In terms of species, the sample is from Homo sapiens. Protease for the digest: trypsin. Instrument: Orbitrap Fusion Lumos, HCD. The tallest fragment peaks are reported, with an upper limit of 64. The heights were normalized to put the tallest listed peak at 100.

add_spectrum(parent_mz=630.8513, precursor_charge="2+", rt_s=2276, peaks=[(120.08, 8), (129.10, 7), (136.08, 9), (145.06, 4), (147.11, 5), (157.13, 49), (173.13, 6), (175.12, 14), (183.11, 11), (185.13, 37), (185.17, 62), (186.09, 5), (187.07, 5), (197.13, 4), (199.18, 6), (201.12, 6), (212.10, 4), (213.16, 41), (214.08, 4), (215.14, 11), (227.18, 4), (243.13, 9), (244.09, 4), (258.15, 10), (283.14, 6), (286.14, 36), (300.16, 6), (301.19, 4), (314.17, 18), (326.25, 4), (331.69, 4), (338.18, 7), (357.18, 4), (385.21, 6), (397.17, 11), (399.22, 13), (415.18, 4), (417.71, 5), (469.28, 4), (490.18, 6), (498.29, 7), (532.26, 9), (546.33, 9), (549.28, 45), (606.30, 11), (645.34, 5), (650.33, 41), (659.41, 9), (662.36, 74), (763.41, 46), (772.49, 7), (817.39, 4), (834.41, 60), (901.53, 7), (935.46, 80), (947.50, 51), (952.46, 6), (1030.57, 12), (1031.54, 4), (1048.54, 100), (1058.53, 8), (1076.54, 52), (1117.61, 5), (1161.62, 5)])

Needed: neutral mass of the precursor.
Take the m/z, subtract 1.00728, multiply what remains by 2, and you get 1259.688 Da.

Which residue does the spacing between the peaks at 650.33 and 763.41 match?
The gap is 113.08, which matches leucine or isoleucine (L/I), residue mass 113.08.

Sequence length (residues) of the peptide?
Its length is 10 residues.

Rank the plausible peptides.
VILD[Carbamidomethyl]LTPNYR
Confidence in the match: strong, 90%

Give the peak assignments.
175.12: y1, 338.18: y2, 549.28: y4, 650.33: y5, 763.41: y6, 935.46: y7, 1048.54: y8, 1161.62: y9, 213.16: b2, 326.25: b3, 498.29: b4, 532.26: y4-NH3, 185.17: a2, 197.13: internal LT-H2O, 199.18: internal IL-CO, 212.10: internal PN, 215.14: internal LT, 227.18: internal IL, 258.15: internal LD[Carbamidomethyl]-CO, 286.14: internal LD[Carbamidomethyl], 399.22: internal ILD[Carbamidomethyl], 136.08: Imm-Y

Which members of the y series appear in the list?
y1, y2, y4, y5, y6, y7, y8 and y9.

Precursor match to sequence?
The error is +0.5 ppm relative to the theoretical m/z of 630.8510.

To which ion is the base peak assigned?
mz=1048.54; ion=y8; description=the last 8 residues (LDLTPNYR), charge 1+